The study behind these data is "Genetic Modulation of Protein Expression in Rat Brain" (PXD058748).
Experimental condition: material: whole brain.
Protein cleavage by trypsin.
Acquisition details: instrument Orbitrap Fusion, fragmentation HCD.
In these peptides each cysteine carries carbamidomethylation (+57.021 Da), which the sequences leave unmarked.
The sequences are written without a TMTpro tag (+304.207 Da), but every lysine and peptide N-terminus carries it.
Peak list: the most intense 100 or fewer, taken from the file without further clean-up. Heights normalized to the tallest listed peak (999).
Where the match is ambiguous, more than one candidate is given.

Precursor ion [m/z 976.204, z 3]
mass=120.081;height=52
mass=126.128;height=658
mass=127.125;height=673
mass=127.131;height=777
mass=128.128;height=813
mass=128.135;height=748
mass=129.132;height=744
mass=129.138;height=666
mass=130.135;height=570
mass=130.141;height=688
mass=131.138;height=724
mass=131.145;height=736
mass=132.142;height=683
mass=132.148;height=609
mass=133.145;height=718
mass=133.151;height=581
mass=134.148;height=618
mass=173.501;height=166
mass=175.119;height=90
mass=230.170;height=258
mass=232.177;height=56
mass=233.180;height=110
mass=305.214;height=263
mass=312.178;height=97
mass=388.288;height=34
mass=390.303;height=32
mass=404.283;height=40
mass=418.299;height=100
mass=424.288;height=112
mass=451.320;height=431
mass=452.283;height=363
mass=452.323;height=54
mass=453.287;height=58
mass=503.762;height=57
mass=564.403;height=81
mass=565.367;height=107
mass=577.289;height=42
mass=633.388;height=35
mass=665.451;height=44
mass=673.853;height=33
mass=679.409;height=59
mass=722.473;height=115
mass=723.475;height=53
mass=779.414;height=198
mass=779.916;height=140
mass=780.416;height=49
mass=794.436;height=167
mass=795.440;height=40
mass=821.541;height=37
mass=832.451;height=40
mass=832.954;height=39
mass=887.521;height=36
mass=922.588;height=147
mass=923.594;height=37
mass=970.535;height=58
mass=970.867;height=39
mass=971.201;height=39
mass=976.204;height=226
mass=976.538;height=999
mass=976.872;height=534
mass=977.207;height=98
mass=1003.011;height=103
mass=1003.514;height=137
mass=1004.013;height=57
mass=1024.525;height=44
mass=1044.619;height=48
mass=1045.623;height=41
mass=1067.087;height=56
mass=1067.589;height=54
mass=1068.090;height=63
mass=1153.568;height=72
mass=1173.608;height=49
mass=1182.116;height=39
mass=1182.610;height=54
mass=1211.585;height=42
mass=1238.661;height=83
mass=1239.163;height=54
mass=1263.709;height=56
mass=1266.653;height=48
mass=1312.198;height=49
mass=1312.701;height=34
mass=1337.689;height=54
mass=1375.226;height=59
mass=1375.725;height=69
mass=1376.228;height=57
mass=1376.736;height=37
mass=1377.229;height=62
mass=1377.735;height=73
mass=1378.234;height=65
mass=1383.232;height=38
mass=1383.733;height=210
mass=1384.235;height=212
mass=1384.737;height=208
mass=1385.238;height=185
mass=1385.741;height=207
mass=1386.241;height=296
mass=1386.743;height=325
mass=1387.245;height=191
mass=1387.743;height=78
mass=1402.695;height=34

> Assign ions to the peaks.
451.320 (y1), 564.403 (y2), 665.451 (y3), 722.473 (y4), 821.541 (y5), 922.588 (y6), 1263.709 (y9), 887.521 (y14++), 1067.087 (y17++), 452.283 (b1), 565.367 (b2), 679.409 (b3), 794.436 (b4), 1024.525 (b6), 1153.568 (b7), 1266.653 (b8), 1337.689 (b9), 832.451 (b12++), 1003.011 (b15++), 1182.116 (b19++), 424.288 (a1), 1238.661 (a8), 970.535 (precursor-NH3+++), 976.204 (precursor+++), 120.081 (imm. F), 305.214 (intact tag), 126.128 (reporter ion), 127.125 (reporter ion), 127.131 (reporter ion), 128.128 (reporter ion), 128.135 (reporter ion), 129.132 (reporter ion), 129.138 (reporter ion), 130.135 (reporter ion), 130.141 (reporter ion), 131.138 (reporter ion), 131.145 (reporter ion), 132.142 (reporter ion), 132.148 (reporter ion), 133.145 (reporter ion), 133.151 (reporter ion), 134.148 (reporter ion), 452.323 (y1 iso1), 453.287 (b1 iso1), 723.475 (y4 iso1), 795.440 (b4 iso1), 832.954 (b12++ iso1), 923.594 (y6 iso1), 970.867 (precursor-NH3+++ iso1), 971.201 (precursor-NH3+++ iso2), 1003.514 (b15++ iso1), 1004.013 (b15++ iso2), 1067.589 (y17++ iso1), 1068.090 (y17++ iso2), 1182.610 (b19++ iso1)

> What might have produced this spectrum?
FLNDTEELAVARPEDTVGTLK
Estimated confidence: high, 99%
Also possible: -

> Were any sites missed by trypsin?
Missed cleavages: none.

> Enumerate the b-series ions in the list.
b1, b2, b3, b4, b6, b7, b8, b9, b12, b15 and b19.